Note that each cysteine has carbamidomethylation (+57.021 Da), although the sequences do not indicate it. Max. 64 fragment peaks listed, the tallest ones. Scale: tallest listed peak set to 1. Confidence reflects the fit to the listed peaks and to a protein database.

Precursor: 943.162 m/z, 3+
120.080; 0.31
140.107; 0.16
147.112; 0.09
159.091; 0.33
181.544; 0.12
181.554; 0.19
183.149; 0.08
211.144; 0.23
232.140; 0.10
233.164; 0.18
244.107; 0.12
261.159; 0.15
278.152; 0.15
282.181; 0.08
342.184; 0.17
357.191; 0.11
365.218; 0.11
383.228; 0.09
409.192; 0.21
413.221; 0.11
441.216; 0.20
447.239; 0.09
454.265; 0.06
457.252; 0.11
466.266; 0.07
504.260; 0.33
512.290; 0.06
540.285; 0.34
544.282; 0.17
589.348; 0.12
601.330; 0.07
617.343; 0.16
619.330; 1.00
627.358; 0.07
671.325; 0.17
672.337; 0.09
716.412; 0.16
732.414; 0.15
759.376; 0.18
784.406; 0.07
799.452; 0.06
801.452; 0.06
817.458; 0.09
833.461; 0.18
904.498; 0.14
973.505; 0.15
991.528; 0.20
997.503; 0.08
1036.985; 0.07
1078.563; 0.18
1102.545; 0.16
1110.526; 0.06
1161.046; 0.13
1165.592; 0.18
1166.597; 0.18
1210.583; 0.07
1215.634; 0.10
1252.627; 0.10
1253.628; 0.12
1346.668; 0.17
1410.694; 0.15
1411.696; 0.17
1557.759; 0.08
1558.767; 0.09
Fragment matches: y5 (619.330); immonium W (159.091); b4 (504.260); immonium F (120.080); PL internal (211.144); y3 (409.192); y9 (991.528); a2 (233.164); y7 (833.461); y11 13C (1166.597); y10 (1078.563); y11 (1165.592); PLM internal (342.184); y14 13C (1411.696); b6 (716.412); b5 (617.343); y6 (732.414); y2 (278.152); b2 (261.159); y14 (1410.694); y8 (904.498); WG internal (244.107); a5 (589.348); y12 13C (1253.628); LWG internal (357.191); y12 (1252.627); TPLA internal (383.228); b7 (817.458); b3 (447.239); y1 (147.112); y15 13C (1558.767); PL-CO internal (183.149); PLA internal (282.181); y20-NH3^2 (997.503); y15 (1557.759); PLATAF internal (601.330); b7-H2O (799.452); PLATA internal (454.265)
Putative peptide: FLWGIVTPLATAFGTSSSSATLPLMMK
Assignment confidence: 99%
Modified residues: none; Chemical formula: C131H207N29O36S2; Explained intensity: 66%; Species: Homo sapiens; Residues the ladder does not order: F1-L2, P8-A12, G14-T15, P23-L24

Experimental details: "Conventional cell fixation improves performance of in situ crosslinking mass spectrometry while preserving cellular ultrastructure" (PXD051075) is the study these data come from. Species in the dataset: Escherichia coli and Homo sapiens. Digestion enzyme: trypsin. Fragmentation: HCD; instrument: Orbitrap Eclipse.